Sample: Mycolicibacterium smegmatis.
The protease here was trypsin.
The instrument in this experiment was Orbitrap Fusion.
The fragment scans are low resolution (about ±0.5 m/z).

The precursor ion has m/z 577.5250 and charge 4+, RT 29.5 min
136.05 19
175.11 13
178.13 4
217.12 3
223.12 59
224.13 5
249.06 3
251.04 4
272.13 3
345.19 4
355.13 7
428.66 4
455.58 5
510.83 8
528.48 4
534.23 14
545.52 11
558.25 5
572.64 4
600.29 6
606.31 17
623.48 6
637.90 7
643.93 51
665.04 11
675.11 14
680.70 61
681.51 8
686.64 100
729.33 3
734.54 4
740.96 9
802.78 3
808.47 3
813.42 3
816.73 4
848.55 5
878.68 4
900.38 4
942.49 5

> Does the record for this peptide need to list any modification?
No.

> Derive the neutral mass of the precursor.
2306.071 Da, where the mass equals 4 times (m/z − 1.00728).

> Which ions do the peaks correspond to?
175.11 y1 +R
345.19 y3 +AV
545.52 y5 +AE
813.42 y7 +HM
942.49 y8 +E
665.04 y11++ +TER
534.23 y13+++ +RD
643.93 y16+++ +LTD
686.64 y17+++ +Q
740.96 y18+++ +Y
251.04 b2 +SY
223.12 a2
136.05 imm. Y

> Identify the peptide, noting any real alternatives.
SYQLTDRDTEREHMAEAVR, high

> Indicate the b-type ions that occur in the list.
b2.

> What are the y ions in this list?
y1, y3, y5, y7, y8, y11, y13, y16, y17 and y18.